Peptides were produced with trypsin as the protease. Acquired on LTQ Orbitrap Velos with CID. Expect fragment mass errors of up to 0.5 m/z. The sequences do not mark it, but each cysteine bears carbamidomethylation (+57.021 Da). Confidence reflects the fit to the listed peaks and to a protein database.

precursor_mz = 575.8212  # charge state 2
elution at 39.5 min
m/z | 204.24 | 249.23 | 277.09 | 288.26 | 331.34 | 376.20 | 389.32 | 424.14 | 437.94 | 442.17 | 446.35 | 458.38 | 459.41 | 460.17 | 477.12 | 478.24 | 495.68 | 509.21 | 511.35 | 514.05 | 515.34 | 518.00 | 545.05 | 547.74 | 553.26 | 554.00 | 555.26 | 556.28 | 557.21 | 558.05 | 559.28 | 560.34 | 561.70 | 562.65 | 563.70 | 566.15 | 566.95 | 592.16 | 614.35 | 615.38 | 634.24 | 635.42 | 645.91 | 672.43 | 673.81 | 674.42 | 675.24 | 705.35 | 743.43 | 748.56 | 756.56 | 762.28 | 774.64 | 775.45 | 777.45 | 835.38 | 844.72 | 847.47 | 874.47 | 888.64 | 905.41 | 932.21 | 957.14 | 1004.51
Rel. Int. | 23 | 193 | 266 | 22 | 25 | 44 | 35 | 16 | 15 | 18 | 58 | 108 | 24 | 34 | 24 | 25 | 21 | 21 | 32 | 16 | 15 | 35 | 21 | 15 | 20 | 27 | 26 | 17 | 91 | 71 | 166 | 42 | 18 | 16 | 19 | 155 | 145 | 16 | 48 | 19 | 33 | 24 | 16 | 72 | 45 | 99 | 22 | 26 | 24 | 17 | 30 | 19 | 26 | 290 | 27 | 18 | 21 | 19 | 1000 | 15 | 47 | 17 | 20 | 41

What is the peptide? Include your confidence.
YIVTDLGE[Methyl]VK (90%)

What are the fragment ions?
874.47  y8
775.45  y7
277.09  b2
249.23  a2
559.28  y5
674.42  y6
446.35  y4
905.41  b8
376.20  b3
560.34  y5 iso1
1004.51  b9
389.32  y3
705.35  b6
477.12  b4
675.24  y6 iso1

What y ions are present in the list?
y3, y4, y5, y6, y7 and y8.